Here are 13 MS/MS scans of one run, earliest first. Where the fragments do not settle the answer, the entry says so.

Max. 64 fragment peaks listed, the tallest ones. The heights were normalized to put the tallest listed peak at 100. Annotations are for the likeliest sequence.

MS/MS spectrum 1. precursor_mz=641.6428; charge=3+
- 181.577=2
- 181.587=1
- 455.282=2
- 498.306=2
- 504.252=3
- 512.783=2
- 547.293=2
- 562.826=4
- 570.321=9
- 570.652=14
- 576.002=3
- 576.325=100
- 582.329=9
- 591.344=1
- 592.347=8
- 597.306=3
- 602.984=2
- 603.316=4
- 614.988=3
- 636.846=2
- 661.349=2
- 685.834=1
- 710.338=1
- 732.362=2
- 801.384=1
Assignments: 504.25 y4, 603.32 y5 +V, 732.36 y6 +E, 685.83 y9++ +NK(tmt)S(ph), 512.78 b5++, 710.34 b8++ +S(ph)EV, 801.38 y7-H3PO4, 636.85 y9-H3PO4++, 455.28 b3-H3PO4, 547.29 b6-H3PO4++, 661.35 b8-H3PO4++
Best match: (tmt)-GVS(ph)NK(tmt)S(ph)EVTNNR (90%)
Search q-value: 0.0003 | Source protein: VPS13 domain-containing protein, putative (PF3D7_1346400, C0H5H6) | Position in protein: 689-700 | Protein's organism: Plasmodium falciparum

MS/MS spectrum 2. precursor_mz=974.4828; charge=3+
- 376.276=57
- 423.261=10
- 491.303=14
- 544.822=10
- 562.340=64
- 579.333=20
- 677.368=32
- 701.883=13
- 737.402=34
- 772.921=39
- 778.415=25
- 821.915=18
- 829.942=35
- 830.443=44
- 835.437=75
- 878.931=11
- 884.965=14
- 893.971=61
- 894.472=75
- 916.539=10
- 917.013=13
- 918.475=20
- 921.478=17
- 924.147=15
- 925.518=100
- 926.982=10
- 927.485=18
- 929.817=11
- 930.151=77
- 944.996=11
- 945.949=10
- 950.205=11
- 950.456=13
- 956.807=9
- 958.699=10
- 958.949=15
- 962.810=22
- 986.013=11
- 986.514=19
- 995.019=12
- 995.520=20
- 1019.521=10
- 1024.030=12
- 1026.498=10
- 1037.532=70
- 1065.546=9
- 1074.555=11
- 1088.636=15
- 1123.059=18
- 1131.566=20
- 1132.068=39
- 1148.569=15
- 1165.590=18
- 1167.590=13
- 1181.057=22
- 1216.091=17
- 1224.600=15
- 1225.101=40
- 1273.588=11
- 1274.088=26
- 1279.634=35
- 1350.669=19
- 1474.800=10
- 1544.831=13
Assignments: 376.28 y1 +K(tmt), 491.30 y2 +D, 562.34 y3 +A, 677.37 y4 +D, 778.42 y5 +T, 835.44 y6 +G, 1037.53 y8 +TT, 1165.59 y9 +Q, 1279.63 y10 +N, 1350.67 y11 +A, 423.26 b3++ +(tmt)-K(tmt)EE, 1088.64 b6 +ATA, 544.82 b6++, 821.92 b12++, 878.93 b13++ +N, 1273.59 b21++, 918.48 y7-H2O, 1019.52 y8-H2O, 1148.57 y9-NH3, 579.33 b7-H3PO4++, 701.88 b10-H3PO4++, 737.40 b11-H3PO4++, 1544.83 b12-H3PO4, 772.92 b12-H3PO4++, 829.94 b13-H3PO4++, 893.97 b14-H3PO4++, 995.02 b16-H3PO4++, 1131.57 b19-H3PO4++, 1224.60 b21-H3PO4++, 830.44 b13-H3PO4++ M+1, 894.47 b14-H3PO4++ M+1, 995.52 b16-H3PO4++ M+1, 1132.07 b19-H3PO4++ M+1, 1225.10 b21-H3PO4++ M+1, 1274.09 b21++ M+1
Best match: (tmt)-K(tmt)EEATAS(ph)TSGAANQTTGTDADK(tmt) (85%) or (tmt)-K(tmt)EEATASTS(ph)GAANQTTGTDADK(tmt) (10%)
The doubt is over which residue is modified.
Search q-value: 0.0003 | Source protein: Polyadenylate-binding protein (PF3D7_1224300, Q8I5H4) | Position in protein: 270-291 | Protein's organism: Plasmodium falciparum

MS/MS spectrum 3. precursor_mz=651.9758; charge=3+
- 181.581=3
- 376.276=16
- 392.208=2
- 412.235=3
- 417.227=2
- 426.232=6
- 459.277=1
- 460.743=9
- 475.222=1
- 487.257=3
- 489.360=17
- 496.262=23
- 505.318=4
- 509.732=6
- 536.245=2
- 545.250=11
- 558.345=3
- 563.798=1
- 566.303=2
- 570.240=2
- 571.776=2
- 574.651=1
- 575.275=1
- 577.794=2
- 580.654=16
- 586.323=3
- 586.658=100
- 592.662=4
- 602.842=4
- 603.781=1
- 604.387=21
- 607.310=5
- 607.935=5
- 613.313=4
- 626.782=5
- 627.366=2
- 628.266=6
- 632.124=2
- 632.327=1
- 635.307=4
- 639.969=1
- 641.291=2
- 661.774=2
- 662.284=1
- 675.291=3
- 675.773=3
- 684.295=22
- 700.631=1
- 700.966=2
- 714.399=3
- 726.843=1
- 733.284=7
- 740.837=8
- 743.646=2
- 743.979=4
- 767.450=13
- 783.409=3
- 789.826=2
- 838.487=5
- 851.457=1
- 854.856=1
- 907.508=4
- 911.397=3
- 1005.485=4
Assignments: 376.28 y1 +K(tmt), 489.36 y2 +L, 604.39 y3 +D, 767.45 y4 +Y, 838.49 y5 +A, 1005.49 y6 +S(ph), 571.78 y7++ +H, 459.28 b2 +(tmt)-TQ, 558.35 b3 +V, 475.22 b6++ +S(ph)SH, 675.77 b9++ +S(ph)AY, 733.28 b10++ +D, 789.83 b11++ +L, 907.51 y6-H3PO4, 566.30 y8-H3PO4++, 627.37 b4-H3PO4, 714.40 b5-H3PO4, 851.46 b6-H3PO4, 426.23 b6-H3PO4++, 509.73 b7-H3PO4++, 545.25 b8-H3PO4++, 626.78 b9-H3PO4++, 684.30 b10-H3PO4++, 740.84 b11-H3PO4++
Best match: (tmt)-TQVS(ph)SHS(ph)AYDLK(tmt) (90%) or (tmt)-TQVSS(ph)HS(ph)AYDLK(tmt) (5%)
The doubt is over which residue is modified.
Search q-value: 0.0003 | Source protein: Trophozoite stage antigen (PF3D7_0318700, Q9NDU5) | Position in protein: 37-48 | Protein's organism: Plasmodium falciparum

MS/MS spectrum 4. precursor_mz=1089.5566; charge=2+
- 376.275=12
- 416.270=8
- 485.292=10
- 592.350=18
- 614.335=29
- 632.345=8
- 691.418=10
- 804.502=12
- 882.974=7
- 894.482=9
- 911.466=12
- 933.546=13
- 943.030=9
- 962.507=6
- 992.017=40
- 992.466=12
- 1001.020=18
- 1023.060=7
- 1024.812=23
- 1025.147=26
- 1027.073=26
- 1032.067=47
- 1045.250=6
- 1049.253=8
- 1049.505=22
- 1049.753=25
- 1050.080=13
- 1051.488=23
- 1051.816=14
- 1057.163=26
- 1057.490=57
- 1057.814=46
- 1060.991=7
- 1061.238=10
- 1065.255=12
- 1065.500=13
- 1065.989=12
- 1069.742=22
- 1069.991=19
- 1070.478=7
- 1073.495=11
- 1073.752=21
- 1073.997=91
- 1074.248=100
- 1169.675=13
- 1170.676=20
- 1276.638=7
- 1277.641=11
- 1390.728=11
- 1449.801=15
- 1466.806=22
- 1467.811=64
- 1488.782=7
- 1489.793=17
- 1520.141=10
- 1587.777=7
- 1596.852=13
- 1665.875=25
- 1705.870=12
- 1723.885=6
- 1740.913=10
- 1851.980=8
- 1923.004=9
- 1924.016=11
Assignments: 376.28 y1 +K(tmt), 592.35 y3 +SE, 691.42 y4 +V, 804.50 y5 +I, 933.55 y6 +E, 1169.68 y8 +HV, 1466.81 y11 +PAE, 416.27 b2 +(tmt)-SV, 485.29 b3-H3PO4, 614.34 b4-H3PO4, 911.47 b7-H3PO4, 1276.64 b10-H3PO4, 1488.78 b12-H3PO4
Best match: (tmt)-SVS(ph)EPAEHVEIVSEK(tmt) (85%) or (tmt)-S(ph)VSEPAEHVEIVSEK(tmt) (10%)
The doubt is over which residue is modified.
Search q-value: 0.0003 | Source protein: Glutamate-rich protein GLURP (PF3D7_1035300, Q8IJ56) | Protein's organism: Plasmodium falciparum

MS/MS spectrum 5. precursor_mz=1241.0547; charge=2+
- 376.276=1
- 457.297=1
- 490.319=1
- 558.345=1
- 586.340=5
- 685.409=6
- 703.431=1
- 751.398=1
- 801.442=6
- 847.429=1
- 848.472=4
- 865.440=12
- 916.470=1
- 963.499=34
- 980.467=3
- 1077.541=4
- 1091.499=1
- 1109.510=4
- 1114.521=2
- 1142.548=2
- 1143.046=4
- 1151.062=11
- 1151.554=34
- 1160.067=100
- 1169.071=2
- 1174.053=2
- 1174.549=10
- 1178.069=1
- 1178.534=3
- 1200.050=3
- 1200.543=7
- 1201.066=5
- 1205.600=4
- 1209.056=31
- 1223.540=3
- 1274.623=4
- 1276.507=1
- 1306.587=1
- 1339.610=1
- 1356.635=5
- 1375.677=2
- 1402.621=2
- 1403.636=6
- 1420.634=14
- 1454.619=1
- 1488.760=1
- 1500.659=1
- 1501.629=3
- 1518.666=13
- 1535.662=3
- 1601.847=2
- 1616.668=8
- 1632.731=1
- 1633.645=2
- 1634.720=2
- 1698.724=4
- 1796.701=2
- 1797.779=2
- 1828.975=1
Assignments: 376.28 y1 +K(tmt), 490.32 y2 +N, 751.40 y4 +NM(ox), 865.44 y5 +N, 980.47 y6 +D, 1109.51 y7 +E, 1276.51 y8 +S(ph), 1633.65 y11 +DNQ, 1796.70 y12 +Y, 457.30 b2 +(tmt)-LN, 586.34 b3 +E, 685.41 b4 +V, 848.47 b5 +Y, 963.50 b6 +D, 1077.54 b7 +N, 1205.60 b8 +Q, 1501.63 b10 +S(ph)E, 1616.67 b11 +D, 801.44 y5-CH4SO, 916.47 y6-CH4SO, 1091.50 y7-H2O, 1178.53 y8-H3PO4, 1306.59 y9-H3PO4, 1420.63 y10-H3PO4, 1454.62 y10-CH4SO, 1535.66 y11-H3PO4, 1698.72 y12-H3PO4, 1797.78 y13-H3PO4, 1274.62 b9-H3PO4, 1632.73 b12-H3PO4, 558.35 a3, 1209.06 prec-CH4SO++
Best match: (tmt)-LNEVYDNQS(ph)EDNNM(ox)NK(tmt) (99%)
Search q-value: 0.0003 | Source protein: Ras-related protein Rab-11B (PF3D7_1340700, C0H5G2) | Position in protein: 210-225 | Protein's organism: Plasmodium falciparum

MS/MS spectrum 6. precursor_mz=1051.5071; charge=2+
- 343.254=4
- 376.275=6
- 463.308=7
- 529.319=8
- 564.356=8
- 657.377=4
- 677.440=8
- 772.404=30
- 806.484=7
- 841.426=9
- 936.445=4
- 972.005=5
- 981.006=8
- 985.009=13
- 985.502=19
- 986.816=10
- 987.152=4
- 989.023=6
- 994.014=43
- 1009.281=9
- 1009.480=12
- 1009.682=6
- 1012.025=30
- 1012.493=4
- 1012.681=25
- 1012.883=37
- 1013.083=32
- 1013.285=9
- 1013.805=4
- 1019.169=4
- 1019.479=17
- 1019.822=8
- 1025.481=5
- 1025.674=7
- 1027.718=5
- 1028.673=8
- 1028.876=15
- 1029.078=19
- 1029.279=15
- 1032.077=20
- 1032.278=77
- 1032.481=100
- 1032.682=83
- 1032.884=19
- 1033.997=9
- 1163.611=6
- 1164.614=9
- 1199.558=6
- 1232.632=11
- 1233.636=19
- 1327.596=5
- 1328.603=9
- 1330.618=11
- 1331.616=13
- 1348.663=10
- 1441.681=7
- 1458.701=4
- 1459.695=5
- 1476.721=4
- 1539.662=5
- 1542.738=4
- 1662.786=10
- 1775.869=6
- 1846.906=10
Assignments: 376.28 y1 +K(tmt), 463.31 y2 +S, 564.36 y3 +T, 677.44 y4 +L, 806.48 y5 +E, 1163.61 y8 +NNE, 1330.62 y9 +S(ph), 343.25 b1 +(tmt)-L, 529.32 b3 +GE, 657.38 b4 +Q, 772.40 b5 +D, 1232.63 y9-H3PO4, 841.43 b6-H3PO4, 1327.60 b10-H3PO4, 1331.62 y9 M+1
Best match: (tmt)-LGEQDS(ph)NNEELTSK(tmt) (90%)
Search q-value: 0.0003 | Source protein: Uncharacterized protein (PF3D7_1327500, A0A5K1K9F0) | Position in protein: 114-127 | Protein's organism: Plasmodium falciparum

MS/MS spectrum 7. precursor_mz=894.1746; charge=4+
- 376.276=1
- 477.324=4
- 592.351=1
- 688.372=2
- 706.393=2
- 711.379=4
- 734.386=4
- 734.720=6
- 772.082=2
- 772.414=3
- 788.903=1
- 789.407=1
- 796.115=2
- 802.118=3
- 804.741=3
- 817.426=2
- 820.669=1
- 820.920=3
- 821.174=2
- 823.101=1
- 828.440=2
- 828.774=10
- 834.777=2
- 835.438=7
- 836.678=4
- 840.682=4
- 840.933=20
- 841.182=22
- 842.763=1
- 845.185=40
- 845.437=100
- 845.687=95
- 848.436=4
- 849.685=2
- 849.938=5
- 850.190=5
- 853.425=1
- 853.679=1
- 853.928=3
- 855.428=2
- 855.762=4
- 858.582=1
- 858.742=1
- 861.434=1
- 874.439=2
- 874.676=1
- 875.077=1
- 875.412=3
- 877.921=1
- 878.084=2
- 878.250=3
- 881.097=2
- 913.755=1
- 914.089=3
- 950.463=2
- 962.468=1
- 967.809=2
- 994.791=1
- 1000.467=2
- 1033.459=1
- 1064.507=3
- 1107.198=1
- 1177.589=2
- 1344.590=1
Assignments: 376.28 y1 +K(tmt), 477.32 y2 +T, 592.35 y3 +D, 706.39 y4 +N, 835.44 y5 +E, 950.46 y6 +D, 1064.51 y7 +N, 1177.59 y8 +I, 1344.59 y9 +S(ph), 788.90 b12++, 853.43 b13++ +E, 688.37 b14+++ +K(tmt), 875.41 b18+++, 913.76 b19+++ +D, 994.79 b21+++ +EN, 817.43 y5-H2O, 789.41 b12++ M+1, 853.93 b13++ M+1, 914.09 b19+++ M+1
Best match: (tmt)-ENSINSSTLMNREK(tmt)S(ph)S(ph)INDENDTK(tmt) (50%) or (tmt)-ENSINSS(ph)TLMNREK(tmt)SS(ph)INDENDTK(tmt) (10%) or (tmt)-ENS(ph)INSSTLMNREK(tmt)SS(ph)INDENDTK(tmt) (5%)
The doubt is over which residue is modified.

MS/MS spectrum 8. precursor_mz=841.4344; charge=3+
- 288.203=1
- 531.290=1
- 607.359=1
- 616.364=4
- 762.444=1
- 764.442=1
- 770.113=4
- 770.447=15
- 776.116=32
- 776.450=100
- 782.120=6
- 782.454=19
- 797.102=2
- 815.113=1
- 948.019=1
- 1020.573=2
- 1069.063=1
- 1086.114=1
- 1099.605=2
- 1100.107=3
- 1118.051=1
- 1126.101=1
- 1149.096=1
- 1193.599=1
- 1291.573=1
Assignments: 288.20 y2 +IR, 531.29 y4 +NE, 616.36 y8++, 1291.57 b7, 1118.05 b13++, 607.36 y8-H2O++, 1193.60 b7-H3PO4, 1069.06 b13-H3PO4++
Best match: (tmt)-PGS(ph)TK(tmt)S(ph)DTK(tmt)LENEIR (30%) or (tmt)-PGS(ph)T(ph)K(tmt)SDTK(tmt)LENEIR (15%) or (tmt)-PGST(ph)K(tmt)S(ph)DTK(tmt)LENEIR (10%)
The doubt is over which residue is modified.

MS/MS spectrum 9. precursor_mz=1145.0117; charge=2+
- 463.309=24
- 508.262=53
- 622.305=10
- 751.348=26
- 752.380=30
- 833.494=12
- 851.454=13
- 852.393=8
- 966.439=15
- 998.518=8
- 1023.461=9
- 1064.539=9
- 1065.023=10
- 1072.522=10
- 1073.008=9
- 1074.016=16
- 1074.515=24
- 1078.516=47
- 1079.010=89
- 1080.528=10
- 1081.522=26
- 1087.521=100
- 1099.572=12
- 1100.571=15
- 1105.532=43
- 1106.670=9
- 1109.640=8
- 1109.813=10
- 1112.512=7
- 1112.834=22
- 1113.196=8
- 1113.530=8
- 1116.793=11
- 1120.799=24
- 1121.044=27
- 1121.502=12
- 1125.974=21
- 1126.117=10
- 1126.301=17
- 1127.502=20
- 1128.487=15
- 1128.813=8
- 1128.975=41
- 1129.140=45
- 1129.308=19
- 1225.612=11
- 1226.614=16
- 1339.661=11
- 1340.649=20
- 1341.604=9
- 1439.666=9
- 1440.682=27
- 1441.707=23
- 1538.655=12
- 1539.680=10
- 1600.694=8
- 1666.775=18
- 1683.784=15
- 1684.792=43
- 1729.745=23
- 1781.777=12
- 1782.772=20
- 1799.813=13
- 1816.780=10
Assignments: 463.31 y2 +SK(tmt), 752.38 y4 +C(cam)E, 851.45 y5 +V, 998.52 y6 +F, 1099.57 y7 +T, 1781.78 y13, 508.26 b2 +(tmt)-YD, 622.31 b3 +N, 751.35 b4 +E, 852.39 b5 +T, 966.44 b6 +N, 1023.46 b7 +G, 1225.61 y9-H3PO4, 1339.66 y10-H3PO4, 1683.78 y13-H3PO4, 1439.67 b11-H3PO4, 1100.57 y7 M+1, 1782.77 y13 M+1
Best match: (tmt)-YDNETNGS(ph)TFVC(cam)ESK(tmt) (95%)
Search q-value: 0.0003 | Source protein: Myosin E, putative (PF3D7_0613900, C6KSY1) | Position in protein: 50-64 | Protein's organism: Plasmodium falciparum

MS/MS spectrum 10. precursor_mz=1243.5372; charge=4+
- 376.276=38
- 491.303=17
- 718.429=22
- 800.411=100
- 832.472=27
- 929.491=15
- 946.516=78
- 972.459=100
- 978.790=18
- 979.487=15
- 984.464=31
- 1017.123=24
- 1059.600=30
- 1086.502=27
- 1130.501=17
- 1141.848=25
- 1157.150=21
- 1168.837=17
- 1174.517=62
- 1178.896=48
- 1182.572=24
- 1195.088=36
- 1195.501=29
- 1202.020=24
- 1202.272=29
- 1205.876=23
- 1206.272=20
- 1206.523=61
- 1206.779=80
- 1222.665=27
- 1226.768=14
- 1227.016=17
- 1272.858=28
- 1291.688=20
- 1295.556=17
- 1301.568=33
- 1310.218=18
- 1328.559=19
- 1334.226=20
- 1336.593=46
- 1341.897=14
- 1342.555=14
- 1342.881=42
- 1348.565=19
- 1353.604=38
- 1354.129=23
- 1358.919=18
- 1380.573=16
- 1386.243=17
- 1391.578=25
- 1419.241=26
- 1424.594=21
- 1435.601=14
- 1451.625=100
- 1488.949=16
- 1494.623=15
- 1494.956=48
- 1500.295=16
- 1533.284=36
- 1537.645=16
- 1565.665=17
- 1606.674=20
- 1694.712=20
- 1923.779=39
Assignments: 376.28 y1 +K(tmt), 491.30 y2 +D, 718.43 y4 +NL, 832.47 y5 +N, 946.52 y6 +N, 1059.60 y7 +I, 1222.67 y8 +Y, 800.41 b5, 972.46 b7 +GD, 1086.50 b8 +N, 1336.59 b10 +SY, 1451.63 b11 +D, 1565.67 b12 +N, 1694.71 b13 +E, 1923.78 b15 +ND, 929.49 y6-NH3, 1291.69 y9-H3PO4
Best match: (tmt)-LNNNDGDNSYDNENDMINNDYNERHSGNNS(ph)YINNNLDK(tmt) (60%) or (tmt)-LNNNDGDNSYDNENDMINNDYNERHS(ph)GNNSYINNNLDK(tmt) (30%)
The doubt is over which residue is modified.
Source protein: Major facilitator superfamily-related transporter, putative (PF3D7_0614300, C6KSY4) | Position in protein: 501-538 | Protein's organism: Plasmodium falciparum

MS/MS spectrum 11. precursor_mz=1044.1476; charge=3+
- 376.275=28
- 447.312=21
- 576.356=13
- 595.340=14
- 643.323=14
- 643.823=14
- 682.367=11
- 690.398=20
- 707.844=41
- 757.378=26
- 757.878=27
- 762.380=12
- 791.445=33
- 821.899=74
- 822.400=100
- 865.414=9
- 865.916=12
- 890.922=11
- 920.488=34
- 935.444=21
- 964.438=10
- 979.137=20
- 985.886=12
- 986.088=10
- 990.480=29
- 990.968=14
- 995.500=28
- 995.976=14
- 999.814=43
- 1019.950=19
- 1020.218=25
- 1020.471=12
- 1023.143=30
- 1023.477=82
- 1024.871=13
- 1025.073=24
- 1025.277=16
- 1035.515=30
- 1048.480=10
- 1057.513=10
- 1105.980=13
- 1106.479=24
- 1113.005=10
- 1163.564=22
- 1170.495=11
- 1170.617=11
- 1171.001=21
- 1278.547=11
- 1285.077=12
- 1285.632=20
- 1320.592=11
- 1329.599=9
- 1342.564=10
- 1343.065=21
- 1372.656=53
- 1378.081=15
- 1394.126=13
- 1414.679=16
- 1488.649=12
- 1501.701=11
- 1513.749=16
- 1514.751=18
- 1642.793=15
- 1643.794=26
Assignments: 376.28 y1 +K(tmt), 447.31 y2 +A, 576.36 y3 +E, 690.40 y4 +N, 791.45 y5 +T, 920.49 y6 +E, 1035.52 y7 +D, 1163.56 y8 +Q, 1488.65 y11 +SS(ph)A, 595.34 b3 +(tmt)-DHI, 682.37 b4 +S, 1170.62 b8, 1285.63 b9 +D, 643.32 b9++, 1414.68 b10 +E, 707.84 b10++, 1513.75 b11 +V, 757.38 b11++, 1642.79 b12 +E, 821.90 b12++, 865.41 b13++ +S, 1105.98 b17++, 1170.50 b18++ +E, 1342.56 b21++ +TNE, 1378.08 b22++ +A, 935.44 b15-H3PO4++, 643.82 b9++ M+1, 757.88 b11++ M+1, 822.40 b12++ M+1, 865.92 b13++ M+1, 1106.48 b17++ M+1, 1171.00 b18++ M+1, 1343.07 b21++ M+1, 1514.75 b11 M+1, 1643.79 b12 M+1
Best match: (tmt)-DHISNFNLDEVESS(ph)AQDETNEAK(tmt) (95%) or (tmt)-DHISNFNLDEVES(ph)SAQDETNEAK(tmt) (5%)
The doubt is over which residue is modified.
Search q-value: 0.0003 | Source protein: Uncharacterized protein (PF3D7_1227700, Q8I5E1) | Position in protein: 127-149 | Protein's organism: Plasmodium falciparum

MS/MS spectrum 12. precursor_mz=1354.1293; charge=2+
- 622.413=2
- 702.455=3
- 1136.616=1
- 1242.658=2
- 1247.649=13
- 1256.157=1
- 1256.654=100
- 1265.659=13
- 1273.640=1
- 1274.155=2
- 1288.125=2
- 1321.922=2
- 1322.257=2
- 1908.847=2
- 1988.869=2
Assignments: 622.41 y3 +FVK(tmt), 1136.62 y8, 1265.66 y9 +E, 702.46 b2 +(tmt)-K(tmt)D, 1247.65 y9-H2O
Best match: (tmt)-K(tmt)DYS(ph)NES(ph)EGEVNDFVK(tmt) (80%) or (tmt)-K(tmt)DY(ph)SNES(ph)EGEVNDFVK(tmt) (5%)
The doubt is over which residue is modified.
Source protein: Uncharacterized protein (PF3D7_1241200, Q8I517) | Position in protein: 721-736 | Protein's organism: Plasmodium falciparum

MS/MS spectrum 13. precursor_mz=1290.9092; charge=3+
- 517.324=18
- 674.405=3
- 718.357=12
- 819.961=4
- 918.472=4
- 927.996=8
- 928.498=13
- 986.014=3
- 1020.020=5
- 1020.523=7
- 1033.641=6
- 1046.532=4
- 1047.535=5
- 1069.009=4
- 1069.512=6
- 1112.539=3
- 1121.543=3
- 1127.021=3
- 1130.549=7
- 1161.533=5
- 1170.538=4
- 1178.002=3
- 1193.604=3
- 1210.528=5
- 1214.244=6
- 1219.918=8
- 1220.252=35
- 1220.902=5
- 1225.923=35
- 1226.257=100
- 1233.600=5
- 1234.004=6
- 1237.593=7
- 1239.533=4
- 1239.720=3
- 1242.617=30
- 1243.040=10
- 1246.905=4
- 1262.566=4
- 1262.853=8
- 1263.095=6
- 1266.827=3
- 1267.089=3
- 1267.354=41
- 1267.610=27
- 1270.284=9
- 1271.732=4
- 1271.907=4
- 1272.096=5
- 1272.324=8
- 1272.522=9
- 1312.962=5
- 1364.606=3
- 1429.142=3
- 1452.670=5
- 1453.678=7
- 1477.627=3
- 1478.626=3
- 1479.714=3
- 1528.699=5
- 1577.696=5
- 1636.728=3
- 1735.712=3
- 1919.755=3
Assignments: 1033.64 y5, 517.32 y5++, 819.96 y10++, 928.00 y12++ +SE, 1069.01 y14++ +S(ph)D, 718.36 b5, 918.47 b7 +SL, 1046.53 b9 +GA, 1452.67 b13, 1020.02 y14-H3PO4++, 1233.60 b11-NH3, 1636.73 b15-H3PO4, 928.50 y12++ M+1, 1020.52 y14-H3PO4++ M+1, 1047.54 b9 M+1, 1069.51 y14++ M+1, 1453.68 b13 M+1
Best match: (tmt)-SASQDSLGAGFSDS(ph)DS(ph)DSEYEVVDGENK(tmt)K(tmt) (55%) or (tmt)-SASQDSLGAGFS(ph)DSDS(ph)DSEYEVVDGENK(tmt)K(tmt) (25%) or (tmt)-SASQDSLGAGFSDS(ph)DSDS(ph)EYEVVDGENK(tmt)K(tmt) (5%)
The doubt is over which residue is modified.
Source protein: Rhoptry neck protein 2 (PF3D7_1452000, Q8IKV6) | Position in protein: 764-792 | Protein's organism: Plasmodium falciparum

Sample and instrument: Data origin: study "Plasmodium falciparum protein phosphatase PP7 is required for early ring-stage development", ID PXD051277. Origin (species): Plasmodium falciparum 3D7. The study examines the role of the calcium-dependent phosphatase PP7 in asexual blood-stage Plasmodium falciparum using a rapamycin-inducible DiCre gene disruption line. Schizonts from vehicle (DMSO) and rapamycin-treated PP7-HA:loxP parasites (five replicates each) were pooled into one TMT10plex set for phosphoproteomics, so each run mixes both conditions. The sample: strain: 3D7 DiCre PP7-HA:loxP; material: schizonts (saponin-lysed parasite pellet); medium: RPMI 1640 with Albumax II in human erythrocytes; extract: SMOAC phosphopeptide enrichment, basic reversed-phase fractionation; tmt channels: vehicle (DMSO) vs rapamycin-induced PP7 disruption, 5 each; fraction: fraction 4. Enzymatic digestion was performed using trypsin. Instrument used: Orbitrap Eclipse. Fragmentation used: CID.